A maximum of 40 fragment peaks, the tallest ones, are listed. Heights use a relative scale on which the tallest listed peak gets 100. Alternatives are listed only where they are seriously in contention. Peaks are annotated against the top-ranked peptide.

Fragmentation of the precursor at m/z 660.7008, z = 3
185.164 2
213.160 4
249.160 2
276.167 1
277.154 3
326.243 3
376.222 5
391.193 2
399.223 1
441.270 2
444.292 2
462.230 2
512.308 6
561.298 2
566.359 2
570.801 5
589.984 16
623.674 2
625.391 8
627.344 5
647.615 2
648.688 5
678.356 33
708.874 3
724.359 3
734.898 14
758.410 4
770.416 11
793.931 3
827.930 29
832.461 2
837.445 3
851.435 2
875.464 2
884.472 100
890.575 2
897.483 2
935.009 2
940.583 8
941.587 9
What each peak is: {"678.36": "y13²⁺", "734.90": "y14²⁺", "770.42": "y15²⁺", "827.93": "y16²⁺", "884.47": "y17²⁺", "589.98": "y17³⁺", "213.16": "b2", "326.24": "b3", "441.27": "b4", "512.31": "b5", "625.39": "b6", "875.46": "y17-H2O²⁺", "185.16": "a2", "399.22": "int(VIDA)"}
Candidate: LVIDAIPFAASVEAVATHR
Reliability: 90%
PTMs: none
Intensity explained: 74%
Precursor neutral mass: 1979.081 Da

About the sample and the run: Cleaved with trypsin. Recorded with CID fragmentation (instrument: LTQ Orbitrap Velos).